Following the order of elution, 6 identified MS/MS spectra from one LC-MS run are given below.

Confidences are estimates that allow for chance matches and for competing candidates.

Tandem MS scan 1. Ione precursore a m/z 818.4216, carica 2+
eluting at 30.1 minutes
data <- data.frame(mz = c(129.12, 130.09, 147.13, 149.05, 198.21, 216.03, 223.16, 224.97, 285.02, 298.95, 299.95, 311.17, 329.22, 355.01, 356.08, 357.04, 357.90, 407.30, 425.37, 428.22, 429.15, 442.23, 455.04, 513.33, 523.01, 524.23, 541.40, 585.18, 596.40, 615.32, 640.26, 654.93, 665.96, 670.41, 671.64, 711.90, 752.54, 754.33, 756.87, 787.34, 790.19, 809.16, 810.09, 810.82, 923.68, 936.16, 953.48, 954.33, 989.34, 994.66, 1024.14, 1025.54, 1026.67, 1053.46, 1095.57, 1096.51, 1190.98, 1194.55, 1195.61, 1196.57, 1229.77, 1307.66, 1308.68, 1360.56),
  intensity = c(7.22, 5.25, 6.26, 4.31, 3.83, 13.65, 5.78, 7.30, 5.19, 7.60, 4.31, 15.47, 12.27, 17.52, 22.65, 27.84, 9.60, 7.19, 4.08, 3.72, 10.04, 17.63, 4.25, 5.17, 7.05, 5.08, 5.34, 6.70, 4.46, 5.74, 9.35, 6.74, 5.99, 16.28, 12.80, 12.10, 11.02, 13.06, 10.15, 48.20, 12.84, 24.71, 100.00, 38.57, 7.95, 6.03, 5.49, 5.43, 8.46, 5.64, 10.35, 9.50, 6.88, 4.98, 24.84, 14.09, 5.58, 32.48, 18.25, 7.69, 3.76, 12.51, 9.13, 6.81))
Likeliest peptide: QSIIVAASSRSEMEK (99%)
Chemical formula: C67H118N20O25S
Assigned peaks:
1194.55: y11
1095.57: y10
809.16: p-H2O^2
1195.61: y11 isotope
442.23: b4
311.17: b3-H2O
1096.51: y10 isotope
216.03: b2
754.33: y14^2
1307.66: y12
329.22: b3
752.54: b8-H2O
1308.68: y12 isotope
129.12: y1-H2O
407.30: y3
1360.56: b13
147.13: y1
615.32: b12^2
953.48: y8
541.40: b5
513.33: a5
1229.77: b12

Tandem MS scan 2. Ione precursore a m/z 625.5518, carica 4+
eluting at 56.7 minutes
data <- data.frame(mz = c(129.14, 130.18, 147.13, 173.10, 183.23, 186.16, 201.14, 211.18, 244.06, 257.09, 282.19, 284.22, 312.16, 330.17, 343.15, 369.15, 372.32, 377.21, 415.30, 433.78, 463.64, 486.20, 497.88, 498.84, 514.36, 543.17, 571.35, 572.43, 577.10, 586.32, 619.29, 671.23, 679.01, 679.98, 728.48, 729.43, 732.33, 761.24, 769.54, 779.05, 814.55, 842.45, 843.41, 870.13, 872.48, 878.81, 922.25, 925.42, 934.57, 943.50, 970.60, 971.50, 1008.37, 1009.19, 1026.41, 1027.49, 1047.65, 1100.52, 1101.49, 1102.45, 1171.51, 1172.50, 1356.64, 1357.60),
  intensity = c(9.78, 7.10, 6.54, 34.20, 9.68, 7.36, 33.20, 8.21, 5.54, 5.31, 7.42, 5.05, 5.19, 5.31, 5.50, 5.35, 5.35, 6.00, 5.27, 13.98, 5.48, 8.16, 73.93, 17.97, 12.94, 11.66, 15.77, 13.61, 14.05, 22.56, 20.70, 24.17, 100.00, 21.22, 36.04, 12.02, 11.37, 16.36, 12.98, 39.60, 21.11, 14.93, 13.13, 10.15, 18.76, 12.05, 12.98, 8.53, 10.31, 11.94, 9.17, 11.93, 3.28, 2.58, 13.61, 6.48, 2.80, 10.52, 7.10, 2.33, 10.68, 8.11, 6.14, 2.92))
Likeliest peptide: VTVDQAEEATVGQAEEATVGHTEK (99%)
Chemical formula: C103H167N29O43
Assigned peaks:
679.01: y13^2
779.05: y15^2
728.48: y14^2
173.10: a2
201.14: b2
814.55: y16^2
872.48: b8
571.35: y5
842.45: y8
514.36: y4
878.81: y17^2
943.50: b9 or y18^2
971.50: y9
1171.51: y11
1100.52: y10 or y21^2
934.57: y18-H2O^2
870.13: y17-H2O^2
129.14: y1-H2O
183.23: b2-H2O
925.42: b9-H2O
486.20: y14^3 or y9^2
1172.50: y11 isotope
282.19: b3-H2O
147.13: y1
1356.64: y13
377.21: y3
372.32: b7^2
415.30: b4
1357.60: y13 isotope

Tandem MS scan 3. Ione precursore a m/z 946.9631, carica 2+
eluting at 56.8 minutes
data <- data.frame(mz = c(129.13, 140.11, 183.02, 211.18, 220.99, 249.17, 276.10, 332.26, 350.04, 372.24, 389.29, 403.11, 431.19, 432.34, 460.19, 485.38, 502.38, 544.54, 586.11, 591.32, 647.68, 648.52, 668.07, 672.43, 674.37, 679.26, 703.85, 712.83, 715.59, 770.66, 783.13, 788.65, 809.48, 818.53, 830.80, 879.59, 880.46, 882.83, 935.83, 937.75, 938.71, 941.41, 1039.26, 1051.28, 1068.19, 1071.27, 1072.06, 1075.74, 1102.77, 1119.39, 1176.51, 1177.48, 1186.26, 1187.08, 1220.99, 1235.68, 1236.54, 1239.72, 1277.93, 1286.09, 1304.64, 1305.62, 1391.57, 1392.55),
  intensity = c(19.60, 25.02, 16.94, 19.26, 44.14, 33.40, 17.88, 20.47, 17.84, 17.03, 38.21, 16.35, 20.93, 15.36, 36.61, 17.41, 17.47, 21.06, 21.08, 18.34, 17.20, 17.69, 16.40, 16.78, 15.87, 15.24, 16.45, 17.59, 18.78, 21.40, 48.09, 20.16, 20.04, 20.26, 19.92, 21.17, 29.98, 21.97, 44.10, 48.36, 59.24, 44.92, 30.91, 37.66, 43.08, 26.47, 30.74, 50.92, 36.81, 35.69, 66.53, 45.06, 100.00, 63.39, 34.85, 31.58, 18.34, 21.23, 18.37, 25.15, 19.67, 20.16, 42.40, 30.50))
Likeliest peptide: QFIISQGPNTSEMPTSR (99%)
Chemical formula: C80H129N23O28S
Assigned peaks:
1176.51: y11
937.75: p-H2O^2
1177.48: y11 isotope
1391.57: y13
389.29: b3
460.19: y4
1119.39: y10
1392.55: y13 isotope
882.83: y16^2
1305.62: y12 isotope
809.48: y15^2
1304.64: y12
591.32: y5
276.10: b2
502.38: b4
372.24: b3-NH3

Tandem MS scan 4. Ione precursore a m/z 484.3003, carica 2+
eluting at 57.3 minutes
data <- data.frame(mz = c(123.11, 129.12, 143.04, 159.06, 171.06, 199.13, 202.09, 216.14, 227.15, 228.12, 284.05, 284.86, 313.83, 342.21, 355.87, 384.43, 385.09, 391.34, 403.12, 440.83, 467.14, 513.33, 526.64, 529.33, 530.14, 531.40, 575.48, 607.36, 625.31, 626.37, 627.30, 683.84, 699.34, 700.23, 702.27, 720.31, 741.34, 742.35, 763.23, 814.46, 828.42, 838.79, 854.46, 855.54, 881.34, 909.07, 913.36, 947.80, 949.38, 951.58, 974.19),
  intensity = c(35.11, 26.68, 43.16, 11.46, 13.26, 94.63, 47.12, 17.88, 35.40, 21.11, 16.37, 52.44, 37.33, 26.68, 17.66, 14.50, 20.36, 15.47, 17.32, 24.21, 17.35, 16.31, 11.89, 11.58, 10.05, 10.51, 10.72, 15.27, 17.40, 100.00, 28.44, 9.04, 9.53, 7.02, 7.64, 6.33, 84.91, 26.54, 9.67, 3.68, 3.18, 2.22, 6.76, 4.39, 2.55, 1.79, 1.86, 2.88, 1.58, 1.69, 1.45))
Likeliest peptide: LIDKIHTK (90%)
Chemical formula: C44H78N12O12
Assigned peaks:
626.37: y5
199.13: a2
741.34: y6
313.83: y5^2
227.15: b2
627.30: y5 isotope
129.12: y1-H2O
342.21: b3
742.35: y6 isotope
385.09: y3
702.27: b6-H2O
854.46: y7
720.31: b6
855.54: y7 isotope

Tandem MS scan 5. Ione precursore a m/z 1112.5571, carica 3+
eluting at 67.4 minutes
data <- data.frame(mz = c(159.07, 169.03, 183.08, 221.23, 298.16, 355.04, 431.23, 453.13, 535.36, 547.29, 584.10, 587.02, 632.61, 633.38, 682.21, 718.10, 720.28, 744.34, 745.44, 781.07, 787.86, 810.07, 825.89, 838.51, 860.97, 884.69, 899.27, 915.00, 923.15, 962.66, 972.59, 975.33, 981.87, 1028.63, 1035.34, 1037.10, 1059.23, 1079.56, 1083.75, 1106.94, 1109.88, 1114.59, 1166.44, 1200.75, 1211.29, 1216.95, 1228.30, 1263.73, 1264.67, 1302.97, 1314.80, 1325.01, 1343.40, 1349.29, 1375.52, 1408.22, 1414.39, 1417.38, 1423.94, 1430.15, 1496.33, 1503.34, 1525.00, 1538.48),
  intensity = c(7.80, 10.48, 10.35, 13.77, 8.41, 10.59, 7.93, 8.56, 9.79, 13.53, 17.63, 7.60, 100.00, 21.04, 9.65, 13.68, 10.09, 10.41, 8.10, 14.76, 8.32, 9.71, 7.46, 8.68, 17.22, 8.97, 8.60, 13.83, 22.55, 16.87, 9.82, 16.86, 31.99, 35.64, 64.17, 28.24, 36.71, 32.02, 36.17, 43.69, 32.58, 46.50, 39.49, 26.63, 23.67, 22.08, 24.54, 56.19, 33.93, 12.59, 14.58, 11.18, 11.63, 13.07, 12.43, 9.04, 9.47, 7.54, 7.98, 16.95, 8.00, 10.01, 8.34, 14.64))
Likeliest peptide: FPVREDLSDVTDEDTGPAQPPPPSKLPGAFR (90%)
Chemical formula: C148H227N39O49
Assigned peaks:
632.61: y12^2
1263.73: y12
1166.44: y11
1059.23: b9
1264.67: y12 isotope
981.87: y19^2 or b28^3
1037.10: b19^2
547.29: y5
744.34: b6
1503.34: b13
535.36: y10^2
810.07: b14^2
1496.33: y28^2

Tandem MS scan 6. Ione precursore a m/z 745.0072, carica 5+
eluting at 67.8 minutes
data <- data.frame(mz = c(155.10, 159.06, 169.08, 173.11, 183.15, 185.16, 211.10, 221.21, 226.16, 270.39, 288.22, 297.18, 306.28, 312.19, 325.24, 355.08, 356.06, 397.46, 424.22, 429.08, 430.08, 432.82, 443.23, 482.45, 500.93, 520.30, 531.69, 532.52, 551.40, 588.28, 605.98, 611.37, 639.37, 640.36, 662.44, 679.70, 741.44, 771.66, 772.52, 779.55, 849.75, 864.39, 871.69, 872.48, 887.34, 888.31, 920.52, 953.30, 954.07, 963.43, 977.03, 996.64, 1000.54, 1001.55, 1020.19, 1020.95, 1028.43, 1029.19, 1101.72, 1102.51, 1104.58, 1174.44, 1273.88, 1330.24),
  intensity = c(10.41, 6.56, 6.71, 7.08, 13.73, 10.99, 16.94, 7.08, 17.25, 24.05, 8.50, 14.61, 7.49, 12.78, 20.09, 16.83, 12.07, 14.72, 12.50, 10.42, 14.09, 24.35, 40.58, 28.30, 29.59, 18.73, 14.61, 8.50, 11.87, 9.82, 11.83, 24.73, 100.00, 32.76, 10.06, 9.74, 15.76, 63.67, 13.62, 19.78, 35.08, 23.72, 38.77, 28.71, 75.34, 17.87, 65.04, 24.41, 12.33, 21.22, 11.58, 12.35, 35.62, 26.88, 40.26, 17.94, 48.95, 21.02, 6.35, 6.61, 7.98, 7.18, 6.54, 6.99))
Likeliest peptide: RASAGPVPGAVVIAEGLHPSLPSPTGNSTPLGTSKEIR (90%)
Chemical formula: C162H270N48O52
Assigned peaks:
639.37: b7
887.34: y26^3
920.52: y27^3
1028.43: y31^3
443.23: b5
1020.19: y20^2
871.69: y17^2
1000.54: y9
849.75: y25^3
640.36: b7 isotope
500.93: y9^2
482.45: b11^2
1001.55: y9 isotope
611.37: a7
953.30: y28^3
432.82: b10^2
864.39: b10
963.43: b11
779.55: y15^2
211.10: b2-NH3
741.44: p-H2O^5
397.46: b9^2
297.18: b3-H2O
531.69: b12^2
551.40: y10^2
977.03: y29^3
288.22: y2
1330.24: y26^2
1102.51: b35^3
1273.88: y25^2
1101.72: y10

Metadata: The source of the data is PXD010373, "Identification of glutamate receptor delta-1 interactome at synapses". Species of origin: Mus musculus. The sample: strain: Swiss; material: brain synaptic membrane fraction; time: postnatal day 15; extract: immunoprecipitation, on-bead tryptic digest. Proteins were subjected to digestion with trypsin. The peptide ions were fragmented by HCD; the mass spectrometer was Orbitrap Fusion Lumos. The fragment scans are low resolution (about ±0.5 m/z).